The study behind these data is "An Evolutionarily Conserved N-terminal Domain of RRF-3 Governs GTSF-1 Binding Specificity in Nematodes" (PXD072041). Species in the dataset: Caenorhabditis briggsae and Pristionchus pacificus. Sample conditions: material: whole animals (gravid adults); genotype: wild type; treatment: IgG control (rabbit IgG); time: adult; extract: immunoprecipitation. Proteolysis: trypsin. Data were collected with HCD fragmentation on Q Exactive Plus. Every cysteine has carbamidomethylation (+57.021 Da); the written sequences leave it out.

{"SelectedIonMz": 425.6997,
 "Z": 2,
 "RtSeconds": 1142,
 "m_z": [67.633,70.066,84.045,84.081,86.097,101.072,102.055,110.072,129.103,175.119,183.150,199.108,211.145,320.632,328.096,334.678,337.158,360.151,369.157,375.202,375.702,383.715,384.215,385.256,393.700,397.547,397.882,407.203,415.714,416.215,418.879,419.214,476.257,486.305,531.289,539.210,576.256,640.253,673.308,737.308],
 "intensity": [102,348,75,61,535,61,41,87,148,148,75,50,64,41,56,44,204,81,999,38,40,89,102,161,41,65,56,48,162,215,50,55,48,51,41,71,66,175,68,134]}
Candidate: IPTM[Oxidation]GCR
Conf.: probable, 90%
Theoretical neutral mass: 849.3837 Da
Share of listed intensity explained: 62%
Cleavages seen: 4 of 6
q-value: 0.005
Taxon: Pristionchus pacificus
Observed mass: 849.385 Da
Interpreted peaks: Imm-P at 70.066, Imm-L/I at 86.097, y1 at 175.119, a2 at 183.150, internal PT at 199.108, b2 at 211.145, y5(2+) at 320.632, y6-CH4SO(2+) at 337.158, y6-H2O(2+) at 360.151, y6(2+) at 369.157, prec-CH4SO(2+) at 393.700, y4 at 539.210, y5-CH4SO at 576.256, y5 at 640.253, y6-CH4SO at 673.308, y6 at 737.308